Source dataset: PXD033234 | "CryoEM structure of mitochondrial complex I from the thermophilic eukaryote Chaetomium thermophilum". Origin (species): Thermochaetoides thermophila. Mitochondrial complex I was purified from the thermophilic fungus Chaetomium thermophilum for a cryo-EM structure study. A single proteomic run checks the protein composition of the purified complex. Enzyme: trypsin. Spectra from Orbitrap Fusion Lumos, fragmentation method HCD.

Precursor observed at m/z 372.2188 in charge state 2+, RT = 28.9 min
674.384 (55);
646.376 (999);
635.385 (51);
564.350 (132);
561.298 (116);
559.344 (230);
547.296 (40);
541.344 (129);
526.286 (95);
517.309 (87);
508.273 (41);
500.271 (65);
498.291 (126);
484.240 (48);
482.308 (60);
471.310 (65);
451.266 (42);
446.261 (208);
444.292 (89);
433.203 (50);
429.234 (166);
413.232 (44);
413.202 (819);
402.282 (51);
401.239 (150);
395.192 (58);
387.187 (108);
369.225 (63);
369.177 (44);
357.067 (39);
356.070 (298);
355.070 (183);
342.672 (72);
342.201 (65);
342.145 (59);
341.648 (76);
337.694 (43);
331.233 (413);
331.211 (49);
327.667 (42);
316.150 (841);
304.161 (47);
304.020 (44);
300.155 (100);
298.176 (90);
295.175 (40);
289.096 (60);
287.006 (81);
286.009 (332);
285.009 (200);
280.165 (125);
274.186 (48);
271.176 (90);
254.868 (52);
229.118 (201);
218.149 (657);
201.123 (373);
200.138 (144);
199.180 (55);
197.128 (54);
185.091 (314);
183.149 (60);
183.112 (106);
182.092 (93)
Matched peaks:
y2	218.149
y3	331.233
y4	446.261
y5	559.344
y6	646.376
b2	185.091
b3	298.176
b4	413.202
b5	526.286
y2-H2O	200.138
y2-NH3	201.123
y4-NH3	429.234
b3-H2O	280.165
b4-H2O	395.192
b5-H2O	508.273
a5	498.291
internal-LD	229.118
internal-DIA	300.155
internal-SLD	316.150
internal-LDI	342.201
Hits: {"PSLDIAK": "confident"}
Formula: C33H58N8O11
Error: +0.7 ppm
Intensity explained: 62%
Bond coverage: 5 of 6
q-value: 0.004
Taxon: Chaetomium thermophilum